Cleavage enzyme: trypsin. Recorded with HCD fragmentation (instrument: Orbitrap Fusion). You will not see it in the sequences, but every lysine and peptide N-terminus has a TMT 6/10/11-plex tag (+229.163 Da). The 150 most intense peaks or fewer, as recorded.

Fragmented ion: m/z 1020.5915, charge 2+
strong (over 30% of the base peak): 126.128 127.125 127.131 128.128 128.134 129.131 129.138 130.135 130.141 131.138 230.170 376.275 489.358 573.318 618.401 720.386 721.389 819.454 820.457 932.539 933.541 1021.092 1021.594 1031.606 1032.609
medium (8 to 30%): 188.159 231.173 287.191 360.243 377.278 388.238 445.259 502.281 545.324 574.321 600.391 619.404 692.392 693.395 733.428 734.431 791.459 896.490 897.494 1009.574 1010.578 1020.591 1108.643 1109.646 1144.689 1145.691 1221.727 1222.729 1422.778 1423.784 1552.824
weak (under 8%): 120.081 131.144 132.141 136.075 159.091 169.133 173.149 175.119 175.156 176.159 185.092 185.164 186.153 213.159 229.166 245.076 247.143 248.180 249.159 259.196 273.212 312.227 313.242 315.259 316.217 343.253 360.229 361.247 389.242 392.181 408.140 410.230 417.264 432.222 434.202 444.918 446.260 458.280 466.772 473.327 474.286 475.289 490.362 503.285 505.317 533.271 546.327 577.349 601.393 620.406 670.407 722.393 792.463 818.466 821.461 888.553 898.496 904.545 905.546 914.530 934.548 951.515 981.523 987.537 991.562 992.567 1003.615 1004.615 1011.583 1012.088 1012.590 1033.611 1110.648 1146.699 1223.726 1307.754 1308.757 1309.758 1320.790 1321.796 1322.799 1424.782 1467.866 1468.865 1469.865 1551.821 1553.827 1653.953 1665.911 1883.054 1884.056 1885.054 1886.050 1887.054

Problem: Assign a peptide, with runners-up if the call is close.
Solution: GTGGAFVLVLYDEIK 99%

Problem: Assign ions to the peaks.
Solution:
120.081	imm F
126.128	tag reporter
127.125	tag reporter
127.131	tag reporter
128.128	tag reporter
128.134	tag reporter
129.131	tag reporter
129.138	tag reporter
130.135	tag reporter
130.141	tag reporter
131.138	tag reporter
131.144	tag reporter
132.141	tag reporter+i
136.075	imm Y
185.164	internal-VL-CO
213.159	internal-VL
230.170	cleaved tag
231.173	cleaved tag+i
245.076	internal-DE
247.143	internal-FV
259.196	a1
287.191	b1
312.227	internal-VLV
360.229	internal-FVL
360.243	a2
361.247	a2+i
376.275	y1
377.278	y1+i
388.238	b2
389.242	b2+i
392.181	internal-LYD
408.140	internal-YDE
417.264	a3
445.259	b3
446.260	b3+i
474.286	a4
475.289	a4+i
489.358	y2
490.362	y2+i
502.281	b4
503.285	b4+i
545.324	a5
546.327	a5+i
573.318	b5
574.321	b5+i
600.391	y3-H2O
601.393	y3-H2O+i
618.401	y3
619.404	y3+i
620.406	y3+2i
692.392	a6
693.395	a6+i
720.386	b6
721.389	b6+i
722.393	b6+2i
733.428	y4
734.431	y4+i
791.459	a7
792.463	a7+i
818.466	y13-NH3^2
819.454	b7
820.457	b7+i
821.461	b7+2i
896.490	y5
897.494	y5+i
898.496	y5+2i
904.545	a8
905.546	a8+i
914.530	b8-H2O
932.539	b8
933.541	b8+i
934.548	b8+2i
991.562	y6-H2O
1003.615	a9
1004.615	a9+i
1009.574	y6
1010.578	y6+i
1011.583	y6+2i
1012.590	y6+3i
1020.591	parent^2
1031.606	b9
1032.609	b9+i
1033.611	b9+2i
1108.643	y7
1109.646	y7+i
1110.648	y7+2i
1144.689	b10
1145.691	b10+i
1146.699	b10+2i
1221.727	y8
1222.729	y8+i
1223.726	y8+2i
1307.754	b11
1308.757	b11+i
1309.758	b11+2i
1320.790	y9
1321.796	y9+i
1322.799	y9+2i
1422.778	b12
1423.784	b12+i
1424.782	b12+2i
1467.866	y10
1468.865	y10+i
1469.865	y10+2i
1551.821	b13

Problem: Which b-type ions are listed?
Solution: b1, b2, b3, b4, b5, b6, b7, b8, b9, b10, b11, b12 and b13.

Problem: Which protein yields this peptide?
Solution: ADP,ATP carrier protein (sesB, Q26365), residues 295 to 309.

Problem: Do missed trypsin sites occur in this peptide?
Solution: The peptide contains none.

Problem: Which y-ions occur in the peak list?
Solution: y1, y2, y3, y4, y5, y6, y7, y8, y9 and y10.